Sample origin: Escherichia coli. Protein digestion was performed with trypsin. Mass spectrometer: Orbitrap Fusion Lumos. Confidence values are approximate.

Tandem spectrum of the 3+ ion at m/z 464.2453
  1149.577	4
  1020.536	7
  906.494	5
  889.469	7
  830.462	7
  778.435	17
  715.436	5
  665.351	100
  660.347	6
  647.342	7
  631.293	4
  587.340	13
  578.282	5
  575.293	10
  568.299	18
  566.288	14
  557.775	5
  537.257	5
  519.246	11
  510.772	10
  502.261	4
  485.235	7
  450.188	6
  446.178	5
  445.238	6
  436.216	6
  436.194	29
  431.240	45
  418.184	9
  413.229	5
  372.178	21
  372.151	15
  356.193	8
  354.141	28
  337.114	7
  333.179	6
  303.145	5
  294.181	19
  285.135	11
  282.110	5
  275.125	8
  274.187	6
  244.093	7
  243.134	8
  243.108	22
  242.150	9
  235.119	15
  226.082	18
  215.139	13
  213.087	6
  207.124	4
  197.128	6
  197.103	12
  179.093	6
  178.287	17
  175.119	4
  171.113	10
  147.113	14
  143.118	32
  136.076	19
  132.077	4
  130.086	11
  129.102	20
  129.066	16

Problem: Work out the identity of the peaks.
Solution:
147.11,y1 +K
294.18,y2 +F
431.24,y3 +H
568.30,y4 +H
665.35,y5 +P
333.18,y5^2
778.44,y6 +L
906.49,y7 +Q
1020.54,y8 +N
510.77,y8^2
1149.58,y9 +E
575.29,y9^2
660.35,y11^2 +GL
129.07,b2 +AG
242.15,b3 +L
485.24,b5 +EN
129.10,y1-H2O
130.09,y1-NH3
413.23,y3-H2O
889.47,y7-NH3
445.24,y7-NH3^2
502.26,y8-NH3^2
566.29,y9-H2O^2
143.12,GL-CO internal
171.11,GL internal
207.12,PH-CO internal
215.14,LE-CO internal
226.08,EN-H2O internal
235.12,PH internal
243.11,NQ internal
243.13,LE internal
244.09,EN internal
275.13,HH internal
285.14,HF internal
354.14,ENQ-H2O internal
356.19,NQL internal
372.15,ENQ internal
372.18,PHH internal
519.25,PHHF internal

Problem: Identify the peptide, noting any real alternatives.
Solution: AGLENQLPHHFK (prob. 99%)